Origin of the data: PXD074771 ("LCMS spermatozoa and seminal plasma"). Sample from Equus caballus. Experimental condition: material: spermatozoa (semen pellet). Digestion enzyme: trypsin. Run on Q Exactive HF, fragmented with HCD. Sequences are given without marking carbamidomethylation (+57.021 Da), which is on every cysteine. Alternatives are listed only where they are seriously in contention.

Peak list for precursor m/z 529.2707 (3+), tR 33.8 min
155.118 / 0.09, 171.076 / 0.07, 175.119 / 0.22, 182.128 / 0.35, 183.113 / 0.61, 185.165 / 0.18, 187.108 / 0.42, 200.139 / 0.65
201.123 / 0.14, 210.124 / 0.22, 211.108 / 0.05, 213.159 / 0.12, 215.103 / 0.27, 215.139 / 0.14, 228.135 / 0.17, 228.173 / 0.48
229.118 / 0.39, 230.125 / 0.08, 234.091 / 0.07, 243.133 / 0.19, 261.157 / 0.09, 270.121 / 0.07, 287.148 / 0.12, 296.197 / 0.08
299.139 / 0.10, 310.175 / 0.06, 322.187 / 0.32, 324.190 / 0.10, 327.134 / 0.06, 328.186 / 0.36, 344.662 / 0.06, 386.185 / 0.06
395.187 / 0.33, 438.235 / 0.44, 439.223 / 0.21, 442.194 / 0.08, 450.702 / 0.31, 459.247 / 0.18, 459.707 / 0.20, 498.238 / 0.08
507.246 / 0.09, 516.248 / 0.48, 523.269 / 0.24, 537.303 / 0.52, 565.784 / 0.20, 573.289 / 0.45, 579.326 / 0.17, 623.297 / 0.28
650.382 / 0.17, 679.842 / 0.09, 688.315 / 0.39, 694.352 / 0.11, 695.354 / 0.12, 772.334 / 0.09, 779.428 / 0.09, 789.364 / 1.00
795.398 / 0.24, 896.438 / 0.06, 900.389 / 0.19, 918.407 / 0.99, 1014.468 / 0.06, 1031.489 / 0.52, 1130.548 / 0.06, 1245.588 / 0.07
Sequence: QVIDVLETDNHFR
Chance of being right: 99%
Modifications: none
Theoretical neutral mass: 1584.7896 Da
Mass error: +0.4 ppm
Intensity explained: 80%
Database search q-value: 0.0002
Peak labels: [(175.12, "y1"), (322.19, "y2"), (459.25, "y3"), (230.13, "y3²⁺"), (573.29, "y4"), (287.15, "y4²⁺"), (688.32, "y5"), (344.66, "y5²⁺"), (789.36, "y6"), (395.19, "y6²⁺"), (918.41, "y7"), (459.71, "y7²⁺"), (1031.49, "y8"), (516.25, "y8²⁺"), (1130.55, "y9"), (565.78, "y9²⁺"), (1245.59, "y10"), (623.30, "y10²⁺"), (679.84, "y11²⁺"), (228.14, "b2"), (772.33, "y6-NH3"), (386.19, "y6-H2O²⁺"), (900.39, "y7-H2O"), (450.70, "y7-H2O²⁺"), (1014.47, "y8-NH3"), (507.25, "y8-H2O²⁺"), (210.12, "b2-H2O"), (211.11, "b2-NH3"), (324.19, "b3-NH3"), (438.24, "b4-H2O"), (439.22, "b4-NH3"), (537.30, "b5-H2O"), (650.38, "b6-H2O"), (779.43, "b7-H2O"), (200.14, "a2"), (523.27, "prec-H2O³⁺"), (185.17, "internal-VI-CO"), (187.11, "internal-DV-CO"), (201.12, "internal-ID-CO"), (213.16, "internal-VI"), (215.10, "internal-DV"), (215.14, "internal-LE-CO"), (229.12, "internal-ID"), (243.13, "internal-LE"), (328.19, "internal-VID")]